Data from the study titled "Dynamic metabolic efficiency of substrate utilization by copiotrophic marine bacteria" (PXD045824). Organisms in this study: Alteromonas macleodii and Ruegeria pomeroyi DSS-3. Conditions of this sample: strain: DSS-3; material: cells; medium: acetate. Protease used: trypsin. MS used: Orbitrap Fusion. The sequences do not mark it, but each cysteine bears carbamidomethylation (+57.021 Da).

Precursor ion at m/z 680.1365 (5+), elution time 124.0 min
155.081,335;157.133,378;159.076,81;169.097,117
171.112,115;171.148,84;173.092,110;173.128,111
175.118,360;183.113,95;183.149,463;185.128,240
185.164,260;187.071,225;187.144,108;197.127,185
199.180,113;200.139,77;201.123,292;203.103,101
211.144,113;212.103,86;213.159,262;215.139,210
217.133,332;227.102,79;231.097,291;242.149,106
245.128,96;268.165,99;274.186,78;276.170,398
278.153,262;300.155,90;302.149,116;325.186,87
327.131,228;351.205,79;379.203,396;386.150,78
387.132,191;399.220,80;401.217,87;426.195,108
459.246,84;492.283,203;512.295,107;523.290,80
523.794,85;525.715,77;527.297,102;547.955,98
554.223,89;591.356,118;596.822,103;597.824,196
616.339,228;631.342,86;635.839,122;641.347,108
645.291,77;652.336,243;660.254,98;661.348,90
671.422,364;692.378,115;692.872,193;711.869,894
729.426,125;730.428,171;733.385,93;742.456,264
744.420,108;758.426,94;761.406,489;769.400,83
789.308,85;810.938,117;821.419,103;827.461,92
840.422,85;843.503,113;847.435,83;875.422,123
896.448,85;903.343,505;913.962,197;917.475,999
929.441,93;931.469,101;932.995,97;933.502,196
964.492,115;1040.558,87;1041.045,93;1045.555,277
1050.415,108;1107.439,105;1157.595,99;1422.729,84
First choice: APECTTENFGPIGTGPFVVTEFKPNDVITMK
Probability correct: 99%
Elemental formula: C152H234N36O48S2
Mass error: +1.3 ppm
Cleavages seen: 20 of 30
Protein: Peptide/opine/nickel uptake family ABC transporter, periplasmic substrate-binding protein (SPO2814, Q5LPN4)
Precursor neutral mass: 3395.646 Da
Assigned peaks: y2 +MK = 278.15 | y3 +T = 379.20 | y4 +I = 492.28 | y5 +V = 591.36 | y8 +PND = 917.48 | y8^2+ = 459.25 | y9 +K = 1045.56 | y9^2+ = 523.29 | y10^2+ +F = 596.82 | y11^2+ +E = 661.35 | y12 +T = 1422.73 | y12^2+ = 711.87 | y13^2+ +V = 761.41 | y14^2+ +V = 810.94 | y16^2+ +PF = 933.00 | y17^3+ +G = 641.35 | y19^2+ +GT = 1040.56 | b2 +AP = 169.10 | b6 = 660.25 | b7 +E = 789.31 | b8 +N = 903.34 | b9 +F = 1050.42 | b10 +G = 1107.44 | y11-H2O^2+ = 652.34 | int GPI = 268.17 | int FGP = 302.15 | int GPIG = 325.19 | int PND = 327.13 | int PEC = 387.13 | int GPFV = 401.22 | int PNDV = 426.20 | y9^2+ isotope = 523.79 | y16^2+ isotope = 933.50